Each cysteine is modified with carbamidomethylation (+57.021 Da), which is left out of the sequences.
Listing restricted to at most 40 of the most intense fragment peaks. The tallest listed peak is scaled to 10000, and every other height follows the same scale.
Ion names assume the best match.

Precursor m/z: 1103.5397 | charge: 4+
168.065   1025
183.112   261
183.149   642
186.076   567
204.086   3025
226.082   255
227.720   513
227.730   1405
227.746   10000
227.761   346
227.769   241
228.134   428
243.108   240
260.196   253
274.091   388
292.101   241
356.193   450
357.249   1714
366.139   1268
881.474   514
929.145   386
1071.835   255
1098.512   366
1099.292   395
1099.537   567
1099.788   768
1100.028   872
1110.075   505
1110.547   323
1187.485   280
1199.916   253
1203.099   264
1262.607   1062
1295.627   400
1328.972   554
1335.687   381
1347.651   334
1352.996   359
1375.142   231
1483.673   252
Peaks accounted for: [(260.196, "y2 +LK"), (357.249, "y3 +P"), (1375.142, "y24 2+"), (1328.972, "y35 3+"), (228.134, "b2 +LN"), (356.193, "b3 +Q"), (1335.687, "b13-NH3")]
First choice: LNQATVTSNRPGLFYGQCSEICGSNHSFM[+15.9949]PIVLEMVPLK
Posterior probability: 0.35
Other candidates: LNQATVTSNRPGLFYGQCSEICGSNHSFMPIVLEM[+15.9949]VPLK (0.20)
The peaks do not settle the modification site.
Measured neutral mass: 4410.130 Da

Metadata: Digestion: trypsin. Fragmentation = HCD.